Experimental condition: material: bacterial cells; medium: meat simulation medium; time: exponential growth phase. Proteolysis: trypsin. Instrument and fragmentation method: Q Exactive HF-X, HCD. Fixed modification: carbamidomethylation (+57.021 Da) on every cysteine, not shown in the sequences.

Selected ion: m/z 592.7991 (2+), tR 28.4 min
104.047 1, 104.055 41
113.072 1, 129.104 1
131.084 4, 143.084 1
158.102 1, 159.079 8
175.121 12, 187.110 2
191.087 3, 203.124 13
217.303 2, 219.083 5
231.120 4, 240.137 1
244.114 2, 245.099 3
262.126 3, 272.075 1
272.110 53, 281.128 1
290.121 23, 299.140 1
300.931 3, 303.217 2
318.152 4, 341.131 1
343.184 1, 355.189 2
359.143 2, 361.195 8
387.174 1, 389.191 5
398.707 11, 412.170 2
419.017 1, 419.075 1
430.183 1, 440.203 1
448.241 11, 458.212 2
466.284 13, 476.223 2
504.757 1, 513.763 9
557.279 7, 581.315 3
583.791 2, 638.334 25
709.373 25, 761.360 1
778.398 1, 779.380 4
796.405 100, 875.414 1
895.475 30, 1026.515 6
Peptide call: ASMVSAGDYKR
Confidence: near certain
Modifications: none; Elemental formula: C49H81N15O17S; Theoretical neutral mass: 1183.5656 Da; Error: +15.3 ppm; Intensity explained: 93%; Cleavages seen: 10 of 10; Organism: Carnobacterium divergens; Order taken from the database: none
Fragment annotation:
796.405  y7+
272.110  b3-H2O+
104.055  imm. M
895.475  y8+
709.373  y6+
638.334  y5+
290.121  b3+
466.284  y3+
203.124  int. MV-CO
175.121  y1+
448.241  y8++
398.707  y7++
513.763  y9++
159.079  b2+
361.195  a4+
557.279  y10++
1026.515  y9+
389.191  b4+
219.083  int. SM
131.084  a2+
318.152  int. SMV
231.120  int. MV
779.380  y7-NH3+
262.126  a3+
581.315  y4+
191.087  int. SM-CO
187.110  int. VS
583.791  precursor-H2O++
303.217  y2+
476.223  b5+
355.189  y6++
458.212  b5-H2O+
778.398  y7-H2O+
504.757  y9-H2O++